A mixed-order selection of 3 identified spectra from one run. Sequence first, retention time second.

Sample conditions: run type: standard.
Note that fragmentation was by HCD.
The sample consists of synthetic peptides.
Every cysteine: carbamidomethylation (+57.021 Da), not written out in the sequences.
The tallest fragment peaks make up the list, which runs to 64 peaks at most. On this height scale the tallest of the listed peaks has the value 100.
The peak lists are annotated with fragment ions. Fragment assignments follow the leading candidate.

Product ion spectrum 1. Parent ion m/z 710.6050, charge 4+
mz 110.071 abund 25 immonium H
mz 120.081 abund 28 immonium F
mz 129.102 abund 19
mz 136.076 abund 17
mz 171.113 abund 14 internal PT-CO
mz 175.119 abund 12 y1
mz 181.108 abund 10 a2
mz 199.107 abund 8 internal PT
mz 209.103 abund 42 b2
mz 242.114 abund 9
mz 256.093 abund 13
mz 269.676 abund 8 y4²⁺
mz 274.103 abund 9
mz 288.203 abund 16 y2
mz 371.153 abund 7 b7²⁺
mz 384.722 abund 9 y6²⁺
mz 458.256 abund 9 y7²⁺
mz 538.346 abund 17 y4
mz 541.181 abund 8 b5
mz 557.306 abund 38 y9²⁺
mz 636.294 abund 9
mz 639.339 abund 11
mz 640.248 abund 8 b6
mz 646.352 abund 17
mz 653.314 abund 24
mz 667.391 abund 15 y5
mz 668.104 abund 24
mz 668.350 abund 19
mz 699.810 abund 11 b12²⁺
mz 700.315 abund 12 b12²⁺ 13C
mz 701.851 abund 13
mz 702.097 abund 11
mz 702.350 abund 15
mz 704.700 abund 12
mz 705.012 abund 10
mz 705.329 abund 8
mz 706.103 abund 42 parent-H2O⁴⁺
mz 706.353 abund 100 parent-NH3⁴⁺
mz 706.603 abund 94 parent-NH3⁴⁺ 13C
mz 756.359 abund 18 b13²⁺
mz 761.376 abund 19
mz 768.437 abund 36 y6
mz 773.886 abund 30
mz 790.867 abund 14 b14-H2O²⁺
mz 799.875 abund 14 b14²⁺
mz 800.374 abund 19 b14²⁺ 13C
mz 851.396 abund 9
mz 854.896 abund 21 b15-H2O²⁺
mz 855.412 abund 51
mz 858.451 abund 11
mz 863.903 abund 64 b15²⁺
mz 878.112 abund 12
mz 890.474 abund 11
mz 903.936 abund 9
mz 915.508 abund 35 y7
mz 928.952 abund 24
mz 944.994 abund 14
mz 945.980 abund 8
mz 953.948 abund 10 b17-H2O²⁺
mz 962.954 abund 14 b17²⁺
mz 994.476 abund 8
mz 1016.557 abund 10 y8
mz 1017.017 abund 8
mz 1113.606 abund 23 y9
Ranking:
1. HAGCDVTEMQRILSQPTFTEHLLR (0.99)
Eluted at 44.8 min

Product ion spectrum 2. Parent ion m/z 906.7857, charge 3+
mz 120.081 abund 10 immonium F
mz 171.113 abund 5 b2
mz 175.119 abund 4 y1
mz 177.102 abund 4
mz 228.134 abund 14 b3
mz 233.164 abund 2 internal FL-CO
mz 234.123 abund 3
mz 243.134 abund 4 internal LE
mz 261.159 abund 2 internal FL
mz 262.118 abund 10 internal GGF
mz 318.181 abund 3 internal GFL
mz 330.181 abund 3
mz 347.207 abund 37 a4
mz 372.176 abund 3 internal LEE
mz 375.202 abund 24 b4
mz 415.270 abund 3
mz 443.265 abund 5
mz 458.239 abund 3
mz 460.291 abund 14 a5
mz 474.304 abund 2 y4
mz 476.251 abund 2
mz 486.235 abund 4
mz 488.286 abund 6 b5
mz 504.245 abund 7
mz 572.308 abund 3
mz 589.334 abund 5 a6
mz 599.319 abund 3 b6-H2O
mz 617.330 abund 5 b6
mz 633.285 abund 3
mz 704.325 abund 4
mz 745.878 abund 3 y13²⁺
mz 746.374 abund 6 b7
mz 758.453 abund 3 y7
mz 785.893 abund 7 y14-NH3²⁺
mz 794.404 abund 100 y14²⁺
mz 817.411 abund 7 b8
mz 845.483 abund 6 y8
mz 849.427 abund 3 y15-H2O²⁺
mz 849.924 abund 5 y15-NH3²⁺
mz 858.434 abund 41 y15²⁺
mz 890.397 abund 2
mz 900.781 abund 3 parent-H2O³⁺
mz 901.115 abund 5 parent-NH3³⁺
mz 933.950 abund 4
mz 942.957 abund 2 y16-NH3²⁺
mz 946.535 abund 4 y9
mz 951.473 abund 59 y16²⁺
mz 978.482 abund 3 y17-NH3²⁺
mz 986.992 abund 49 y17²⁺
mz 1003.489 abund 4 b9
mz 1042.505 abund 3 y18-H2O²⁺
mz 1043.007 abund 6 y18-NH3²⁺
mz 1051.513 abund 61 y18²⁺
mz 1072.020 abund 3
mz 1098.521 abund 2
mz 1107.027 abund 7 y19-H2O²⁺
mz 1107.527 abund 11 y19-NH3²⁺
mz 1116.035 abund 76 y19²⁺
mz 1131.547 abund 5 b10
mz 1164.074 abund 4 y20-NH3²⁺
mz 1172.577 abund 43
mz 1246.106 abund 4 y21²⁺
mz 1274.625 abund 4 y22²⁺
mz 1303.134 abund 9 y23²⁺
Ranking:
1. LGGFLEEAWQPRNNCTSGQVVSLR (0.99)
Eluted at 44.4 min

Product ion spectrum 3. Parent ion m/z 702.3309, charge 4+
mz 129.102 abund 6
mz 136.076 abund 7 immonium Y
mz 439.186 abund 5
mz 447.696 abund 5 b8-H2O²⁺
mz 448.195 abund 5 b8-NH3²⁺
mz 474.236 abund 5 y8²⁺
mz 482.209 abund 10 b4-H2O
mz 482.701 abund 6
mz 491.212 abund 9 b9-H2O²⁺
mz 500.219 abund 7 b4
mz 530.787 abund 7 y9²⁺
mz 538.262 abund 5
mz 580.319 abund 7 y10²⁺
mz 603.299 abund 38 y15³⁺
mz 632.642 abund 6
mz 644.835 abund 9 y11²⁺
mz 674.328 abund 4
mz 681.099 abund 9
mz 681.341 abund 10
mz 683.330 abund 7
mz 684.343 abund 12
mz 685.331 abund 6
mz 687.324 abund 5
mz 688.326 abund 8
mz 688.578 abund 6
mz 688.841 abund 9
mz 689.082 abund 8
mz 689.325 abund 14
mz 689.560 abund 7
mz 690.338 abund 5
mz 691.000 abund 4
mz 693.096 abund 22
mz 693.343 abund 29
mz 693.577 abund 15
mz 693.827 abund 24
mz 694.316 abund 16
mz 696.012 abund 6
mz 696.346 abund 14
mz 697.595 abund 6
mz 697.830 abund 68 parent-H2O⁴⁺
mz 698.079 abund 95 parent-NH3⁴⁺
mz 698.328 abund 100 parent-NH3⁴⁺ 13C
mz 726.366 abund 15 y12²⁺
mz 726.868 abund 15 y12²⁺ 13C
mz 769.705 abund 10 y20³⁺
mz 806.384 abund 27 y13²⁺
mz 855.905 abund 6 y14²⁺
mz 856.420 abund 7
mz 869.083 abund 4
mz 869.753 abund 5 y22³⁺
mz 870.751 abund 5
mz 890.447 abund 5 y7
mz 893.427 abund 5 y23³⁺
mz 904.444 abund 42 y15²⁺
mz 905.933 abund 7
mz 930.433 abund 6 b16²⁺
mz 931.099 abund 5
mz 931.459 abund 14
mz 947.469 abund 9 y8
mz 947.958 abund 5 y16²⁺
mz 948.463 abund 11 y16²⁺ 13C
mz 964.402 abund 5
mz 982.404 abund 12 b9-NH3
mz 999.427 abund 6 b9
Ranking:
1. QAYHPNNSSPVCYEVLGNDTAKWR (0.99)
Eluted at 35.4 min